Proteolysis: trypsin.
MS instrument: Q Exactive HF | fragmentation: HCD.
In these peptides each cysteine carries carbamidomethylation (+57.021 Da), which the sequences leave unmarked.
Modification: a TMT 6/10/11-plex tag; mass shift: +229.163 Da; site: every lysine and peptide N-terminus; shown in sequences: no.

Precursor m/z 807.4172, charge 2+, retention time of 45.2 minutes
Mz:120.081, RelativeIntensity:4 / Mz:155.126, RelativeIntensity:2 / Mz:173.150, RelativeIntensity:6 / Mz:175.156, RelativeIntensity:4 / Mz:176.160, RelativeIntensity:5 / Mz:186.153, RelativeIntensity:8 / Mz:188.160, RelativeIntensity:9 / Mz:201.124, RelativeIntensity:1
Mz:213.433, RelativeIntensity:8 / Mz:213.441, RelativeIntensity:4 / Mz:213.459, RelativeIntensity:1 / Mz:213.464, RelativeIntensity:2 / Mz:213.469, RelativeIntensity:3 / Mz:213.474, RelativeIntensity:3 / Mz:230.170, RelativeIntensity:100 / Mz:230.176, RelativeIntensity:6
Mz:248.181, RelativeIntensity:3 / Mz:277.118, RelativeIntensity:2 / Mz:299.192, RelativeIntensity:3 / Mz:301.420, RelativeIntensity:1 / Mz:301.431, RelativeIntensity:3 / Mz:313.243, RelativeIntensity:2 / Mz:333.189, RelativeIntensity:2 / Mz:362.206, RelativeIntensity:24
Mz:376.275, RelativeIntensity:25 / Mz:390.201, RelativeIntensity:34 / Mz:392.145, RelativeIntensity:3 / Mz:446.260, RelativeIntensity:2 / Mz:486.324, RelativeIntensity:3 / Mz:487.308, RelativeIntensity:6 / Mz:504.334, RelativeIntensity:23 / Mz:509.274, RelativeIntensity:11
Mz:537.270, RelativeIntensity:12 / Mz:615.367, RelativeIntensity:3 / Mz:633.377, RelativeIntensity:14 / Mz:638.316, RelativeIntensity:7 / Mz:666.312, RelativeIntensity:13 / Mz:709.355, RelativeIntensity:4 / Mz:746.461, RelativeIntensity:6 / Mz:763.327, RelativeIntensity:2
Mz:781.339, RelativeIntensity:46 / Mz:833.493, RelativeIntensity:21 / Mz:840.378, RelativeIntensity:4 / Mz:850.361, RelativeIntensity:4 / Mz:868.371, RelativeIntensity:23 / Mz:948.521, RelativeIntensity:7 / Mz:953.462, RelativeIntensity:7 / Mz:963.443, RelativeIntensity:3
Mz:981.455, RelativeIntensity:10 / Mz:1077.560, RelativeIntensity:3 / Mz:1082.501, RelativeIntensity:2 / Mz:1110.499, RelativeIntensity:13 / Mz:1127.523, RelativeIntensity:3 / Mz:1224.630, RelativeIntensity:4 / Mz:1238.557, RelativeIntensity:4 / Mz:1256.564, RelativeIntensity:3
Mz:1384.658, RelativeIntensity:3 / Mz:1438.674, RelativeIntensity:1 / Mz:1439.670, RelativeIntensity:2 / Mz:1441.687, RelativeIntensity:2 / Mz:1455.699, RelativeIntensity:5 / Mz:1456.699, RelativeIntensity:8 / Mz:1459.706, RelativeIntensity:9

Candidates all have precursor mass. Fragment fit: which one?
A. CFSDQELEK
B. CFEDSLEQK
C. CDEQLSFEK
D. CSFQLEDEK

B, CFEDSLEQK. Matched b and y ions by option: 6 for A, 16 for B, 4 for C and 4 for D.

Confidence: 99%
Annotated peaks:
- 120.081: immonium F
- 201.124: SL internal
- 230.170: whole tag
- 277.118: FE internal
- 362.206: a(1)
- 376.275: y(1)
- 390.201: b(1)
- 392.145: FED internal
- 486.324: y(2)-18
- 487.308: y(2)-17
- 504.334: y(2)
- 509.274: a(2)
- 537.270: b(2)
- 615.367: y(3)-18
- 633.377: y(3)
- 638.316: a(3)
- 666.312: b(3)
- 746.461: y(4)
- 763.327: b(4)-18
- 781.339: b(4)
- 833.493: y(5)
- 840.378: a(5)
- 850.361: b(5)-18
- 868.371: b(5)
- 948.521: y(6)
- 953.462: a(6)
- 963.443: b(6)-18
- 981.455: b(6)
- 1077.560: y(7)
- 1082.501: a(7)
- 1110.499: b(7)
- 1224.630: y(8)
- 1238.557: b(8)